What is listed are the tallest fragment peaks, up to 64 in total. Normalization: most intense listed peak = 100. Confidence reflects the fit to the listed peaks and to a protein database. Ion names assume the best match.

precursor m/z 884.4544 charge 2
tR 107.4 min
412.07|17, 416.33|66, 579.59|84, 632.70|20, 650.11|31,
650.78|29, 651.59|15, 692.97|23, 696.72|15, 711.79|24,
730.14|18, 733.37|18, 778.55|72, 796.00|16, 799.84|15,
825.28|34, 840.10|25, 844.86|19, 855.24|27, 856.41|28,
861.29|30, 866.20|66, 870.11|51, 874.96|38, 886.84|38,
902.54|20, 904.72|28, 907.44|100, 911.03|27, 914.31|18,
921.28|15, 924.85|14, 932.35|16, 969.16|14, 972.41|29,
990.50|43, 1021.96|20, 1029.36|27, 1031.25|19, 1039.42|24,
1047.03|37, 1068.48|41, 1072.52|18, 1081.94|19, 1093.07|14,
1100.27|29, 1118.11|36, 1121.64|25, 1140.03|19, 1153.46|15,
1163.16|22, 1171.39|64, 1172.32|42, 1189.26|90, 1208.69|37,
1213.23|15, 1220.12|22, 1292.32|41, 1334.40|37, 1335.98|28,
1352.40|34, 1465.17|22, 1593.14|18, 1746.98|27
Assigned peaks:
416.33 y3
579.59 y4
650.11 y5
730.14 b7-H2O
778.55 y7
861.29 b8
874.96 p-H2O++
907.44 y8
972.41 b9-H2O
990.50 b9
1029.36 b10-H2O
1121.64 y10
1208.69 y11
1352.40 b13
ID: VSEMLSTLEGAAYIQR - 99%
Monoisotopic mass: 1766.8873 Da
Precursor error: +3.9 ppm
Bonds covered: 7 of 15
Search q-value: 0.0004
Protein match: 2-oxoglutarate oxidoreductase (CPZ25_019425, A0A4V1GMI4)
Taxon: Eubacterium maltosivorans
Measured neutral mass: 1766.894 Da
Order not fixed by the main ion series: V1-L5, T7-L8, G10-A11, I14-R16

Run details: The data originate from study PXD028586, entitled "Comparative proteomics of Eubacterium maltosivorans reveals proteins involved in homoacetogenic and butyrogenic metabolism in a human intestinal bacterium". Source organism: Eubacterium maltosivorans. Eubacterium maltosivorans, a human intestinal acetogen, was grown on lactate plus acetate, on H2/CO2, or on glucose to find proteins involved in lactate use and in the Wood-Ljungdahl pathway. Cell proteomes from each growth condition (three biological replicates each) were compared. Experimental condition: material: cells; time: late exponential phase. enzyme=trypsin. Precursors were fragmented using CID; instrument: LTQ Orbitrap. Fragments were measured at unit resolution, so match them within 0.5 m/z.